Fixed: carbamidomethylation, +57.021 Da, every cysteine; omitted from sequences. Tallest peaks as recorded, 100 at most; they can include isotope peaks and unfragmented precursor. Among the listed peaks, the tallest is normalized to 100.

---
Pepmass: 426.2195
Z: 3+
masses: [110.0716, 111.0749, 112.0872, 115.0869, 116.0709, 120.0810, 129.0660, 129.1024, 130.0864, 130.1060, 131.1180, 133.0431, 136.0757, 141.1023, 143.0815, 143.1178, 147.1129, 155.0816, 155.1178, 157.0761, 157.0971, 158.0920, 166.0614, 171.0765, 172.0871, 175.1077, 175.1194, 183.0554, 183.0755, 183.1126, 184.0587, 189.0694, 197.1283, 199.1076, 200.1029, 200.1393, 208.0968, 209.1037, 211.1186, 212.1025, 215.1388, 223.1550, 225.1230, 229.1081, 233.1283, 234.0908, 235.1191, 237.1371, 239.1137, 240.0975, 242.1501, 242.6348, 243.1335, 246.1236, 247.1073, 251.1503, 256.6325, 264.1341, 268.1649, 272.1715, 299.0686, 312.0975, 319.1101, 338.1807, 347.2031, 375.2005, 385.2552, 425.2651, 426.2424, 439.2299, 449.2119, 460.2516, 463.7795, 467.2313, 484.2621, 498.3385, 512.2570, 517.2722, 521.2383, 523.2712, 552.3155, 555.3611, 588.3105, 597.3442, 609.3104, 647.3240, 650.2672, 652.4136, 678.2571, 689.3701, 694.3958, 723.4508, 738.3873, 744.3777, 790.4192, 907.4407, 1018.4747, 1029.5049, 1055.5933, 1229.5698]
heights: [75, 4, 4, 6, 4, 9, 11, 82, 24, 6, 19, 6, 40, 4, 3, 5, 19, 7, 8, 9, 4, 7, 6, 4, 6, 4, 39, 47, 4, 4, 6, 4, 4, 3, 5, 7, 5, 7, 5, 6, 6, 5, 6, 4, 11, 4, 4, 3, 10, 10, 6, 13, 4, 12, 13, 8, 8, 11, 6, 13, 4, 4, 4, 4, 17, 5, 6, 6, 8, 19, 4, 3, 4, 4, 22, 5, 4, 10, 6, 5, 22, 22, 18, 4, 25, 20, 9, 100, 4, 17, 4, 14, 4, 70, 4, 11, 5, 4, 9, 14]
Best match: LQQYPYHATR
Probability: 99%
Alternative assignments: none close
PTMs: none | Elemental formula: C58H85N17O16 | Monoisotopic mass: 1275.6360 Da | Error: +0.5 ppm | Bonds covered: 7 of 9 | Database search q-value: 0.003 | Precursor neutral mass: 1275.637 Da | Peptide ends: one end was not made by the enzyme
Marked peaks:
  110.0716 H immonium
  111.0749 H immonium isotope
  112.0872 R-NH3 immonium
  136.0757 Y immonium
  158.0920 y1-NH3
  175.1194 y1
  225.1230 b2-NH3
  242.1501 b2
  242.6348 y4++
  347.2031 y3
  467.2313 y4-NH3
  484.2621 y4
  647.3240 y5
  744.3777 y6
  907.4407 y7
  1018.4747 y8-NH3

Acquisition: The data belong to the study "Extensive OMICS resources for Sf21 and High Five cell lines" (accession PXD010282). Species listed for the study: Spodoptera frugiperda and Trichoplusia ni. The digest was prepared with trypsin. Fragments with a clear isotope pattern were recalculated as singly charged ions.